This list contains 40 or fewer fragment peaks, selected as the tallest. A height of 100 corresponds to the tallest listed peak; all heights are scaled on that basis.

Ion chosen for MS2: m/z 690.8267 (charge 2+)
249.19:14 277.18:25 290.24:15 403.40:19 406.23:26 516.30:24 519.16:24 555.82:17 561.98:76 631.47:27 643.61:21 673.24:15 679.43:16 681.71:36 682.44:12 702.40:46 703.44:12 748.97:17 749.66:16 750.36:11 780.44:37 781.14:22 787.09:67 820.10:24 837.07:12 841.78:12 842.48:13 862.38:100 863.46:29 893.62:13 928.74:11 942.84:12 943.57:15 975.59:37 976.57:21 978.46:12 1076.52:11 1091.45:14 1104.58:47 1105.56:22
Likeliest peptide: FEELC[Carbamidomethyl]ADLIDR
Conf.: 99%
Modifications: carbamidomethylation on C5
Chemical formula: C59H93N15O21S
Theoretical neutral mass: 1379.6391 Da
Observed mass: 1379.639 Da
Order taken from the database: F1-E2, D10-R11
Annotated peaks: y7 at 862.38, y9 at 1104.58, y6 at 702.40, y8 at 975.59, p-18^2+ at 681.71, y7 isotope at 863.46, y5 at 631.47, b3 at 406.23, b2 at 277.18, b4 at 519.16, y4 at 516.30, y9 isotope at 1105.56, y8 isotope at 976.57, y3 at 403.40, b5 at 679.43, y2 at 290.24, b9 at 1091.45, a2 at 249.19, b8 at 978.46, y6 isotope at 703.44, b6 at 750.36

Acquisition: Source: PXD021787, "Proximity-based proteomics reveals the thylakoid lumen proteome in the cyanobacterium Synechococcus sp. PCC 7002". Species in the dataset: Synechococcus sp. and Picosynechococcus sp. PCC 7002. Proteolysis was carried out with trypsin. Spectra were acquired on Q Exactive HF-X. The fragment scans are low resolution (about ±0.5 m/z).